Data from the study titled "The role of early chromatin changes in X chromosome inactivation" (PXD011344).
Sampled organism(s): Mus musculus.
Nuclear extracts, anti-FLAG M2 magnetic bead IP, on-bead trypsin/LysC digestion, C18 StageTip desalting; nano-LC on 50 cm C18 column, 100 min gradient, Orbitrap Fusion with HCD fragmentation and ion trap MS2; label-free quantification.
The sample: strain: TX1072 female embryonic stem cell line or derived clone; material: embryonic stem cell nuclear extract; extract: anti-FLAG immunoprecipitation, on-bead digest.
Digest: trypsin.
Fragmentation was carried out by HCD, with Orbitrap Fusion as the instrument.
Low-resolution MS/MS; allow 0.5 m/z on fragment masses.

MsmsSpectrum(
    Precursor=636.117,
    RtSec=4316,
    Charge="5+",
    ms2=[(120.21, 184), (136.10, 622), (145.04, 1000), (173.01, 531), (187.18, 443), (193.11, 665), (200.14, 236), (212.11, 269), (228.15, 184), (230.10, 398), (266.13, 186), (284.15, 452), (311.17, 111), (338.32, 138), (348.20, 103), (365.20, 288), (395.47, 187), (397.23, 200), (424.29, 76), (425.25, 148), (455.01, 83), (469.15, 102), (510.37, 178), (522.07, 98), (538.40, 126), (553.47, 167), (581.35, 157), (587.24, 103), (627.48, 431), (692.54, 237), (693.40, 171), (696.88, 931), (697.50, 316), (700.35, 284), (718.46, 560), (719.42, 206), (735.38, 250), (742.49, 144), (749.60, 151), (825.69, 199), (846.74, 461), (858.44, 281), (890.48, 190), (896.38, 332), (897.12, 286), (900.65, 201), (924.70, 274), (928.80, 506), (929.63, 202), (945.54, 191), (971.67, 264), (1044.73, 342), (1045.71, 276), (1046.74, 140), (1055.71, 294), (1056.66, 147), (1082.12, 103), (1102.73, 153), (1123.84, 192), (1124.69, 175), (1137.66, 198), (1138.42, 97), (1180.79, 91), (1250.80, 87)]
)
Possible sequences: {"TAGYPNVNIHNFTTSWRDGMAFNALIHK isolated at M+1": "70%", "TAGYPNVNIHNFTTSWRDGMAFN(deam)ALIHK": "5%", "TAGYPNVNIHN(deam)FTTSWRDGMAFNALIHK": "5%"}
Protein's organism: Mus musculus
Precursor neutral mass: 3175.549 Da (M+1 peak)
What each peak is, taking the likeliest candidate:
* 120.21 = Imm-F
* 136.10 = Imm-Y
* 145.04 = a2
* 173.01 = b2
* 212.11 = b3-H2O
* 230.10 = b3
* 266.13 = y2-H2O
* 284.15 = y2
* 348.20 = y6^2+
* 365.20 = a4
* 397.23 = y3
* 510.37 = y4
* 581.35 = y5
* 587.24 = b6-NH3
* 692.54 = b18^3+
* 858.44 = y22^3+
* 896.38 = y23^3+
* 924.70 = y16^2+
* 928.80 = y24^3+
* 971.67 = b17-H2O^2+
* 1044.73 = y9
* 1045.71 = y9 13C